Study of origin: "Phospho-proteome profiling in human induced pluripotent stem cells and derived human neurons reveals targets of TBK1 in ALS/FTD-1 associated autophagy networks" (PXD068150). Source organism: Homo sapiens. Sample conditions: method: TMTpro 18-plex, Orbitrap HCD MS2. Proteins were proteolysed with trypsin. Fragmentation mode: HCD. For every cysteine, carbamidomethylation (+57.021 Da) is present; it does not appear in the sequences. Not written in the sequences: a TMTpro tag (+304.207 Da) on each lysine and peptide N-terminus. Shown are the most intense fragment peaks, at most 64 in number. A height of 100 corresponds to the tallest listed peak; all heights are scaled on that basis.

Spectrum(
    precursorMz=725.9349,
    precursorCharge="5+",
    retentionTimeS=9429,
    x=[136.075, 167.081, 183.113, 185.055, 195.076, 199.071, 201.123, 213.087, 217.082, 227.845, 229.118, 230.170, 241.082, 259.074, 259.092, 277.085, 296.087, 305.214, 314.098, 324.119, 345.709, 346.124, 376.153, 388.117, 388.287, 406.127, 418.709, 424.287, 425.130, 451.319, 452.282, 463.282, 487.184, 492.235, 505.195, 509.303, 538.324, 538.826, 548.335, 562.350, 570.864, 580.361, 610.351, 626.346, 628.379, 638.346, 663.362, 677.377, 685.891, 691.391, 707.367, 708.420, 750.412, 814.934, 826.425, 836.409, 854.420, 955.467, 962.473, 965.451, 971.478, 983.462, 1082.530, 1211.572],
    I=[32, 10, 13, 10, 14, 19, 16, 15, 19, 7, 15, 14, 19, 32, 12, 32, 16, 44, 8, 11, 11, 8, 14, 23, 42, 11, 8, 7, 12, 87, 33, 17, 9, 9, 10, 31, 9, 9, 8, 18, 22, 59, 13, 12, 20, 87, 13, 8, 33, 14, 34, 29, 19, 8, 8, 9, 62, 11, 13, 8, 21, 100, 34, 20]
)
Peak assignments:
y1 +K	451.319
y2 +E	580.361
y3 +Q	708.420
y4²⁺ +K	570.864
y5²⁺ +D	628.379
y6²⁺ +D	685.891
y7²⁺ +E	750.412
y8²⁺ +E	814.934
b1 +F	452.282
b2 +G	509.303
b3 +E	638.346
b5 +SE	854.420
b6 +E	983.462
b7 +V	1082.530
b8 +E	1211.572
y2-H2O	562.350
y3-NH3	691.391
y3-H2O²⁺	345.709
y6-NH3²⁺	677.377
y11-H3PO4²⁺	971.478
b4-H2O	707.367
b5-H2O	836.409
b6-H2O	965.451
a1	424.287
a3	610.351
a5	826.425
a6	955.467
int. ES-H2O	199.071
int. EV-CO	201.123
int. ES	217.082
int. EV	229.118
int. EE-H2O	241.082
int. EM[Oxidation]-H2O	259.074
int. EE	259.092
int. EM[Oxidation]	277.085
int. ESE	346.124
int. VEM[Oxidation]	376.153
int. EM[Oxidation]E-H2O	388.117
int. EM[Oxidation]E	406.127
int. EVEM[Oxidation]	505.195
int. DK	548.335
int. DDK	663.362
intact tag	305.214
Suggested sequence: FGESEEVEM[Oxidation]EVES[Phospho]DEEDDKQEK, confident
Modified residues: oxidation on M9 and phosphorylation on S13
Bond coverage: 15 of 21
Source protein: Splicing factor 3A subunit 1 (SF3A1, Q15459)
Location: 317-338
Taxon: Homo sapiens
Measured neutral mass: 3624.638 Da
Order not fixed by the main ion series: S4-E5, M9-D14